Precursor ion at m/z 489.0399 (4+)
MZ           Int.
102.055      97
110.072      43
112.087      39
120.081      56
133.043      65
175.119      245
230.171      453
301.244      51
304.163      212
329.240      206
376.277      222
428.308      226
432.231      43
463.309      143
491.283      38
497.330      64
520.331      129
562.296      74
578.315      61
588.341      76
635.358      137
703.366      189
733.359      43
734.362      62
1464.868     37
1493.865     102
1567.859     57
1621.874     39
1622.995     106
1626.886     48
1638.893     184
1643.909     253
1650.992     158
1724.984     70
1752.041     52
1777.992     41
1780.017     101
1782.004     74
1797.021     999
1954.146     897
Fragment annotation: intact tag (230.171), y1 (175.119), y2 (304.163), imm E (102.055), b3 (578.315), imm F (120.081), imm R-17 (112.087), b2 (491.283)
Peptide call: [+229.1629]-FNSVK[+229.1629]EK[+229.1629]EER
Match confidence: very likely, 90%
Runners-up: none
Mods: a TMT 6/10/11-plex tag on the N-terminus, a TMT 6/10/11-plex tag on K5 and a TMT 6/10/11-plex tag on K7; Molecular formula: C78[13C]12H148N19[15N]3O25; Explained intensity: 19%; Cleavages seen: 4 of 9; Taxon: Homo sapiens; Order taken from the database: F1-N2, V4-E8

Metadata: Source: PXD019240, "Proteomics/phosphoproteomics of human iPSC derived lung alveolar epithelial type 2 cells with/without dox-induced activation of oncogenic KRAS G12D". Source organism: Homo sapiens. Conditions of this sample: strain: iPSC line with NKX2-1 GFP and SFTPC tdTomato reporters; material: iPSC-derived alveolar epithelial type 2 cells; genotype: doxycycline-inducible KRAS G12D in AAVS1; extract: whole proteome; tmt mix: doxycycline vs vehicle. The proteins had been digested by trypsin. Measured on Q Exactive HF-X. Multiply charged fragments may be listed at their singly charged m/z, since the data were charge-deconvoluted.